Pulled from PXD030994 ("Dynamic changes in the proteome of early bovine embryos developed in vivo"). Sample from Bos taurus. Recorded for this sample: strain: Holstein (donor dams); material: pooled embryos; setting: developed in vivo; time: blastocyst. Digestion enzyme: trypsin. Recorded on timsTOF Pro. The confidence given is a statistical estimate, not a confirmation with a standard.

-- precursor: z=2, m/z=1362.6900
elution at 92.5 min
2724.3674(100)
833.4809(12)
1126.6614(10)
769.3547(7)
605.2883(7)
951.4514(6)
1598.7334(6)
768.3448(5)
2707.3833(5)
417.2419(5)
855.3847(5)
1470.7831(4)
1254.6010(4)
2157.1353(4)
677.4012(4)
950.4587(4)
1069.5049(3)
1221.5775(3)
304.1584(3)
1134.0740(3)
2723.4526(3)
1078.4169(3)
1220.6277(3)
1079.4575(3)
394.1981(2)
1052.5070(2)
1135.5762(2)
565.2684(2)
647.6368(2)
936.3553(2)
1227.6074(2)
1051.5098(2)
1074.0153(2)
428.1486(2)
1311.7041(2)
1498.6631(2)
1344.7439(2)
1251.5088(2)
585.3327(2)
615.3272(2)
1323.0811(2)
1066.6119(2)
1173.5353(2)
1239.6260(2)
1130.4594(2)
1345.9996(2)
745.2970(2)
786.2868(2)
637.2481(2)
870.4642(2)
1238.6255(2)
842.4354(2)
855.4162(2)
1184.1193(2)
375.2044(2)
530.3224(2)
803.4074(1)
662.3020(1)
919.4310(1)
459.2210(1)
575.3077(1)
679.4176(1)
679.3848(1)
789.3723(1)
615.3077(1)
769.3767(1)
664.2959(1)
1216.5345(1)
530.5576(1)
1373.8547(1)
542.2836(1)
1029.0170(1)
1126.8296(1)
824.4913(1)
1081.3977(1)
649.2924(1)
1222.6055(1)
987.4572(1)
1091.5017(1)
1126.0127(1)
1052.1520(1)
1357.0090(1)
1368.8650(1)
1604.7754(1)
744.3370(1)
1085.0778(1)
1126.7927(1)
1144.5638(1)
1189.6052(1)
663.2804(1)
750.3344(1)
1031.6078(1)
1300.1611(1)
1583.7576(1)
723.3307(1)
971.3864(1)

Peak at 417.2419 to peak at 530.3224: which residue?
Observed 113.0805, residue mass 113.0841, matched to leucine or isoleucine (L/I).

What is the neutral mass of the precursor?
Multiplying (m/z − 1.00728) by 2 gives a neutral mass of 2723.365 Da.

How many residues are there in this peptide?
25 residues in total.

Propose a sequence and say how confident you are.
1. ETQVFYSITGQGADTPPVGVFIIER (high, 99%)

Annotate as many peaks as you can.
p 2724.37 | y7 833.48 | y10 1126.66 | b5 605.29 | b8-NH3 951.45 | b15 1598.73 | b6 768.34 | y3 417.24 | b7 855.38 | y14 1470.78 | b11 1254.60 | y5 677.40 | b8-H2O 950.46 | b9 1069.50 | y2 304.16 | y21++ 1134.07 | b9-NH3 1052.51 | b9-H2O 1051.51 | y17-NH3++ 870.46 | y23-H2O++ 1238.63 | y4 530.32 | b6-H2O 750.33

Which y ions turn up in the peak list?
y2, y3, y4, y5, y7, y10, y14 and y21.

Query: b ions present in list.
b5, b6, b7, b9, b11 and b15.